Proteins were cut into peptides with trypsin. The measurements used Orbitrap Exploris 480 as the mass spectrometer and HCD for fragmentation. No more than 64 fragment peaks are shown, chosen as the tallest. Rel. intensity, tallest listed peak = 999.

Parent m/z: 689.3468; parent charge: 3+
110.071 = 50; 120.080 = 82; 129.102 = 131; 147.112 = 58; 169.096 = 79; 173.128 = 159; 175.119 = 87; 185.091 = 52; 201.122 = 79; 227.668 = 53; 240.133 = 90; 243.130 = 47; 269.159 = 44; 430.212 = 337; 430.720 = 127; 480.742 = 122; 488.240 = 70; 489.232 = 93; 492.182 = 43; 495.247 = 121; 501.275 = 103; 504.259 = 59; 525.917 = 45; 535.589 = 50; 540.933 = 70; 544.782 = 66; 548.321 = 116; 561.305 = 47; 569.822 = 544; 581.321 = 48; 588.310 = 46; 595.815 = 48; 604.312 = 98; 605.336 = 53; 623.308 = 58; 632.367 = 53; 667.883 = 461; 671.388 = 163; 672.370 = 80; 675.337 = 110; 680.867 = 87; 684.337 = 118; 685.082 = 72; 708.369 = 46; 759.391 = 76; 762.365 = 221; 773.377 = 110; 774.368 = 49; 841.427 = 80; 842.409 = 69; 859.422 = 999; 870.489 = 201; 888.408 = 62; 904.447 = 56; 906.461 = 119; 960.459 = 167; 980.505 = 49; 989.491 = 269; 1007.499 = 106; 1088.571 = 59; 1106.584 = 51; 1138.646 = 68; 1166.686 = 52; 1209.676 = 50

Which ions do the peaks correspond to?
859.422 = y9, 430.212 = y9++, 989.491 = b10-H2O, 762.365 = y8, 960.459 = y10, 173.128 = int(TV-CO), 480.742 = y10++, 906.461 = b9, 675.337 = y7, 1007.499 = b10, 501.275 = y5, 175.119 = y1, 120.080 = Imm-F, 841.427 = y9-H2O, 201.122 = int(TV), 759.391 = b8, 842.409 = y9-NH3, 1088.571 = b11-H2O, 185.091 = int(PS), 1106.584 = b11, 588.310 = y6

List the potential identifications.
VPTTTTTGFTVTPSSSPGTAR
Chance of being right: 0.99

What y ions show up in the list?
y1, y5, y6, y7, y8, y9 and y10.

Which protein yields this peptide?
Mucin-5B (MUC5B, Q9HC84), residues 3865 to 3885.